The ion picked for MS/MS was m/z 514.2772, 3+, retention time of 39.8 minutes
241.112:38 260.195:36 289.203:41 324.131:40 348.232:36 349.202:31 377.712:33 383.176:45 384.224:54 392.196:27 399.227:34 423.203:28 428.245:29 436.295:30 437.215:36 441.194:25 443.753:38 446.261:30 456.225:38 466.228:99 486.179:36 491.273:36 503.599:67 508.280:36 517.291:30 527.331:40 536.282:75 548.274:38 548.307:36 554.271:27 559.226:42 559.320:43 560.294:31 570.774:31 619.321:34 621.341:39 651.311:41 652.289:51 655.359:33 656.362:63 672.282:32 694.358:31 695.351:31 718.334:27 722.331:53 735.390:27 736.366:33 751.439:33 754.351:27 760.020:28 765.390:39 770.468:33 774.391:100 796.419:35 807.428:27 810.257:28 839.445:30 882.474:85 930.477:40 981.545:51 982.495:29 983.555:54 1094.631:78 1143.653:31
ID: APMFLVDAHIDAIK
Match probability: 99%
Monoisotopic mass: 1539.8119 Da | Share of listed intensity explained: 31% | Cleavages seen: 9 of 13 | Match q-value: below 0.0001
Fragment ions: 260.195 y2 | 324.131 DAH internal | 384.224 y7^2 | 399.227 LVDA internal | 423.203 VDAH internal | 428.245 y4-18 | 437.215 DAHI internal | 446.261 y4 | 491.273 y9^2 | 508.280 prec-18^3 | 560.294 b5 | 621.341 y11^2 | 735.390 y13^2 | 774.391 b7 | 882.474 y8 | 981.545 y9 | 982.495 b9 | 1094.631 y10

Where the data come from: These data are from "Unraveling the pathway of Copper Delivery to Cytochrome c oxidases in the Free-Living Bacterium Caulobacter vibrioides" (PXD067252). The sample under study is from Caulobacter vibrioides NA1000. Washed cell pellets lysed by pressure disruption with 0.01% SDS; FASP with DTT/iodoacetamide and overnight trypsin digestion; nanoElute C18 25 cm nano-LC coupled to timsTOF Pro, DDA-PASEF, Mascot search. Sample conditions: strain: NA1000; material: whole cells. The protein sample was treated with trypsin for digestion. Run on timsTOF Pro.